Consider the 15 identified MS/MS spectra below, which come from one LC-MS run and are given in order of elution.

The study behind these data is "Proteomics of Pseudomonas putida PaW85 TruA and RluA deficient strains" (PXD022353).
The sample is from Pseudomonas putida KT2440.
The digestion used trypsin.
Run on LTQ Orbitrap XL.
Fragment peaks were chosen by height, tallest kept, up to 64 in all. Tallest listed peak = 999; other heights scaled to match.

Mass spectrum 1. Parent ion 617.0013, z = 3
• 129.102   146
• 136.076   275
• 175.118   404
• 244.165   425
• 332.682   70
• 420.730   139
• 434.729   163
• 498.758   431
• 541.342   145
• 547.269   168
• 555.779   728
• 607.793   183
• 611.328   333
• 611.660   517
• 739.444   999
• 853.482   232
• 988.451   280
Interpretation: KRNQHGFQNPTGPVIR (confidence 90%)
Precursor mass error: -2.5 ppm
Backbone bonds with an ion: 6 of 15
Source protein: Translation initiation factor IF-2 (infB, Q88DV7)
What each peak is:
175.12: y1
332.68: b5^2
434.73: b7^2
498.76: b8^2
541.34: y5
547.27: b9-17^2
555.78: b9^2
611.33: parent-17^3
611.66: parent-17^3+i
739.44: y7
853.48: y8

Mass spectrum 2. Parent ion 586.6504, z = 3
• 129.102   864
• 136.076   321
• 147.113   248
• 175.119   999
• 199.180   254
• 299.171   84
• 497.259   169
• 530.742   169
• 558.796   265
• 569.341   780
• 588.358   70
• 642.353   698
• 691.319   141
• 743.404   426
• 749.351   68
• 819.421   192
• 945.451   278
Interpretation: VRLSADTPVKEDTQAK (confidence 90%)
Precursor mass error: -1.5 ppm
Backbone bonds with an ion: 5 of 15
Source protein: Mce/MlaD domain-containing protein (PP_0140, Q88RI9)
What each peak is:
129.10: y1-18
147.11: y1
558.80: y10^2
642.35: b6
691.32: y6
743.40: b7
819.42: y7

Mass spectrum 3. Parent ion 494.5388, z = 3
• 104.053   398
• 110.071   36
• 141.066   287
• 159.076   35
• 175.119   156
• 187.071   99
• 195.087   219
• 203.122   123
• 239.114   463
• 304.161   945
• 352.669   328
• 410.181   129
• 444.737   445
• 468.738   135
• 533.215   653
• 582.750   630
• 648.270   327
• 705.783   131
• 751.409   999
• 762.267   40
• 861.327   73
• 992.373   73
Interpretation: ADMVMDDERDER (confidence 99%)
Precursor mass error: +1.6 ppm
Backbone bonds with an ion: 8 of 11
Source protein: GTPase Obg (obg, Q88Q08)
What each peak is:
104.05: imm M
159.08: a2
175.12: y1
187.07: b2
304.16: y2
352.67: y5^2
410.18: y6^2
533.22: y8^2
582.75: y9^2
648.27: y10^2
705.78: y11^2

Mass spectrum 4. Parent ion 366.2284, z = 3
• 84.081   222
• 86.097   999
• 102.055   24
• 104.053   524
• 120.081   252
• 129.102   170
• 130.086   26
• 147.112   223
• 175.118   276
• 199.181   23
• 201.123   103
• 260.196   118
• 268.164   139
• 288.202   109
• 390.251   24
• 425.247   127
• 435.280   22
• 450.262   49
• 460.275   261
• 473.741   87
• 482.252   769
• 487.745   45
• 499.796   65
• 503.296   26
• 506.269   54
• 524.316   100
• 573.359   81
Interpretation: KQPAVIAEIK (confidence 99%)
Precursor mass error: -1.7 ppm
Backbone bonds with an ion: 5 of 9
Source protein: Indole-3-glycerol phosphate synthase (trpC, Q88QR6)
What each peak is:
84.08: imm K-17
86.10: imm L/I
102.06: imm E
120.08: b2-18^2
129.10: y1-18
130.09: y1-17
147.11: y1
260.20: y2
268.16: internal-PAV
425.25: b4
460.28: y4
524.32: b5
573.36: y5

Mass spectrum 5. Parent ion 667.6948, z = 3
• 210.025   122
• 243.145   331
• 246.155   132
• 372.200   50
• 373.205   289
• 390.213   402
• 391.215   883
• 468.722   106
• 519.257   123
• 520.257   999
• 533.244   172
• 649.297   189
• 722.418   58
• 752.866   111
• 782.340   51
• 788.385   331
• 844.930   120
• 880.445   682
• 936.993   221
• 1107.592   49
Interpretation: KLALAASTQADRVDSVEAR (confidence 90%)
Precursor mass error: -1.2 ppm
Backbone bonds with an ion: 6 of 18
Source protein: Uncharacterized protein (PP_2532, Q88JW5)
What each peak is:
246.16: y2
752.87: y14^2
788.39: y15^2
844.93: y16^2
880.45: y17^2
936.99: y18^2

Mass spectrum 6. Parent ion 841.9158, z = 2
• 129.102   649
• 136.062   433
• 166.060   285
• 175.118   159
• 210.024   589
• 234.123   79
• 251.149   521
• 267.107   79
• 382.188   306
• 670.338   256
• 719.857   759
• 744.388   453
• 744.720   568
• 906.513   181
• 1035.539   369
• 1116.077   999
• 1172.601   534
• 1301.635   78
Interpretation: LMHEHEAIYEAIAR (confidence 90%)
Precursor mass error: -4.5 ppm
Backbone bonds with an ion: 6 of 13
Source protein: Transcriptional regulator, GntR family (PP_3603, Q88GW4)
What each peak is:
175.12: y1
382.19: b3
719.86: y12^2
906.51: y8
1035.54: y9
1172.60: y10
1301.64: y11

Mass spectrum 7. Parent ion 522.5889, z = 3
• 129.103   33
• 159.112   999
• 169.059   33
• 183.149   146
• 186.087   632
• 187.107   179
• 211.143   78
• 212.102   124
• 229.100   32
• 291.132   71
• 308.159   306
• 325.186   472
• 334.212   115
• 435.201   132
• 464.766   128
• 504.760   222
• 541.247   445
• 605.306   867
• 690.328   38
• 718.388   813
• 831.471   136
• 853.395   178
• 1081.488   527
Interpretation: SVGQIPMYYNHTR (confidence 90%)
Precursor mass error: -0.5 ppm
Backbone bonds with an ion: 4 of 12
Source protein: Periplasmic beta-glucosidase (bglX, Q88N13)
What each peak is:
159.11: a2
187.11: b2
541.25: y8^2
690.33: y5
853.40: y6
1081.49: y8

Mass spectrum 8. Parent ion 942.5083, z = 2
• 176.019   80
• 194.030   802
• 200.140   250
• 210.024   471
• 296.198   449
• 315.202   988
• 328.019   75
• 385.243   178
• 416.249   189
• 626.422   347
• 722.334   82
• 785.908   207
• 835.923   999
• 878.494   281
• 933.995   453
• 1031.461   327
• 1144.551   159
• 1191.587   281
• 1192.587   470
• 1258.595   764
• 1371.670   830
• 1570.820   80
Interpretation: LTVAKLNIDENQETPAK (confidence 99%)
Precursor mass error: +1.1 ppm
Backbone bonds with an ion: 8 of 16
Source protein: Thioredoxin (trxA, Q88CG6)
What each peak is:
200.14: y2-18
296.20: b3-18
315.20: y3
385.24: b4
416.25: y4
626.42: b6
785.91: y14^2
934.00: parent-17^2
1031.46: y9
1144.55: y10
1258.60: y11
1371.67: y12
1570.82: y14

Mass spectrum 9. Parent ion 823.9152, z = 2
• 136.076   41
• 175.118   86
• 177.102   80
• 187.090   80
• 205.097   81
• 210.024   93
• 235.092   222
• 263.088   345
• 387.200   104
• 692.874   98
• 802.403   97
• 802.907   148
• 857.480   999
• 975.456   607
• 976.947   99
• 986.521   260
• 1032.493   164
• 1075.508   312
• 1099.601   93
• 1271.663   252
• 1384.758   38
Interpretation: MMLGDLEPTAGKVER (confidence 90%)
Precursor mass error: -0.6 ppm
Backbone bonds with an ion: 6 of 14
Source protein: ATP-binding protein Uup (uup, Q88L06)
What each peak is:
175.12: y1
235.09: a2
263.09: b2
692.87: y13^2
857.48: y8
986.52: y9
1099.60: y10
1271.66: y12
1384.76: y13

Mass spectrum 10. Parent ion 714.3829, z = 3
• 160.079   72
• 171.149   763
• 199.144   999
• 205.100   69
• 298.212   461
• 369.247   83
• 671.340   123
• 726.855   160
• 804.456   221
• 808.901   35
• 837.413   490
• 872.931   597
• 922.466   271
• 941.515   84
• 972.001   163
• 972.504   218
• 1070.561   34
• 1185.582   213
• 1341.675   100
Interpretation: VVVVAGFQGVDEHGSITTLGR (confidence 99%)
Precursor mass error: -0.4 ppm
Backbone bonds with an ion: 10 of 20
Source protein: Aspartate kinase (PP_4473, Q88EI9)
What each peak is:
171.15: a2
199.14: b2
298.21: b3
369.25: internal-VVVA
671.34: y13^2
726.86: y14-17^2
804.46: y8
808.90: y15^2
837.41: y16^2
872.93: y17^2
922.47: y18^2
941.52: y9
972.00: y19^2
972.50: y19^2+i
1070.56: y10
1185.58: y11
1341.68: y13

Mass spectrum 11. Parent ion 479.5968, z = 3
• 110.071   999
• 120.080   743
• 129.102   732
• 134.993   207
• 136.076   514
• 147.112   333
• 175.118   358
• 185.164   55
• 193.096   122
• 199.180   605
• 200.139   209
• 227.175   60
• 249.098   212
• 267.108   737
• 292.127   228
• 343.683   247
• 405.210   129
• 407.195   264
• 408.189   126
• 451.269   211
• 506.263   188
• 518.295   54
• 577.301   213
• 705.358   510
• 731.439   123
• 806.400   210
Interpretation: LLGYALTGAAVMEK (confidence 99%)
Precursor mass error: -4.1 ppm
Backbone bonds with an ion: 8 of 13
Source protein: Rubredoxin-NAD(+) reductase (alkT, Q88C69)
What each peak is:
129.10: y1-18
136.08: imm Y
147.11: y1
199.18: a2
227.18: b2
292.13: internal-GYA
405.21: internal-LGYA
407.20: y3
506.26: y4
518.30: b5
577.30: y5
705.36: y7
806.40: y8

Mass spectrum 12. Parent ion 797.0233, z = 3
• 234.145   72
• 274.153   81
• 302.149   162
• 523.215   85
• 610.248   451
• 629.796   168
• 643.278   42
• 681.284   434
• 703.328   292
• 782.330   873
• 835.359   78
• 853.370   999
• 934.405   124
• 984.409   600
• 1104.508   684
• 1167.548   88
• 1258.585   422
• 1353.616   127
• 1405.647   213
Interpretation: GLGATGHFTFDPGFMATASC(+57.02)ESK (confidence 90%)
Precursor mass error: -1.4 ppm
Backbone bonds with an ion: 9 of 22
Source protein: Citrate synthase (gltA, Q88FA4)
What each peak is:
234.15: y2
302.15: internal-PGF
523.22: y4
610.25: y5
629.80: b13^2
643.28: y12^2
681.28: y6
703.33: b14^2
782.33: y7
835.36: y8-18
853.37: y8
984.41: y9
1104.51: b11
1258.59: b13
1405.65: b14

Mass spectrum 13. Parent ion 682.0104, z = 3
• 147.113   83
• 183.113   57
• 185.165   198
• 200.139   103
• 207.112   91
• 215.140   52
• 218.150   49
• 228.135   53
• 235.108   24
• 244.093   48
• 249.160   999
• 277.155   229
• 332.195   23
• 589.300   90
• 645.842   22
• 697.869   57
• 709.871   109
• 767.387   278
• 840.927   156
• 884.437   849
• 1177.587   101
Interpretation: YLSFDQIAEFREAAANAK (confidence 99%)
Precursor mass error: +1.6 ppm
Backbone bonds with an ion: 9 of 17
Source protein: Aconitate hydratase B (acnB, Q88KF1)
What each peak is:
147.11: y1
200.14: y2-18
207.11: internal-SF-28
218.15: y2
235.11: internal-SF
244.09: internal-DQ
249.16: a2
277.16: b2
332.20: y3
589.30: y11^2
645.84: y12^2
709.87: y13^2
767.39: y14^2
840.93: y15^2
884.44: y16^2
1177.59: y11

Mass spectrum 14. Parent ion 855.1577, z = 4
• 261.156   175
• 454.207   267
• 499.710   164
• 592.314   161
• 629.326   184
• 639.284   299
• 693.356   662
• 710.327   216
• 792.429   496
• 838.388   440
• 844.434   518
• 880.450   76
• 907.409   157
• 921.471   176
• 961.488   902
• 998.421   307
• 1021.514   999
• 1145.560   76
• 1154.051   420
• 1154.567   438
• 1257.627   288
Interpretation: VHAEAMAQC(+57.02)IGEETGKPLWESATEVTSMINK (confidence 90%)
Precursor mass error: -1.0 ppm
Backbone bonds with an ion: 10 of 30
Source protein: N-succinylglutamate 5-semialdehyde dehydrogenase (astD, Q88EI4)
What each peak is:
261.16: y2
499.71: b9^2
592.31: y5
639.28: b6
693.36: y6
710.33: b7
792.43: y7
838.39: b8
844.43: y15-18^2
921.47: y8
998.42: b9
1145.56: y21-17^2
1154.05: y21^2

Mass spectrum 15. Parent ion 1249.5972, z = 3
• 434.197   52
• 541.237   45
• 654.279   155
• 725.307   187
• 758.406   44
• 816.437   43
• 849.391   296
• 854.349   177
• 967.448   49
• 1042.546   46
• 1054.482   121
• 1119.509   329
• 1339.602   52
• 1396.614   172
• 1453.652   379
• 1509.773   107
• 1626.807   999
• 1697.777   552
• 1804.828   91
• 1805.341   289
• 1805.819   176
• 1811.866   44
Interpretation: TSKTDIGLTSLFGSTPNTNNPFGGGDLSLEAGYSGDR (confidence 90%)
Precursor mass error: -0.3 ppm
Backbone bonds with an ion: 12 of 36
Source protein: Flagellar L-ring protein (flgH, Q88ER9)
What each peak is:
434.20: y4
541.24: internal-PNTNN
654.28: y6
725.31: y7
816.44: b8
849.39: y17^2
854.35: y8
967.45: y9
1054.48: y10
1119.51: y22^2
1339.60: y13
1396.61: y14
1453.65: y15
1509.77: b15
1697.78: y17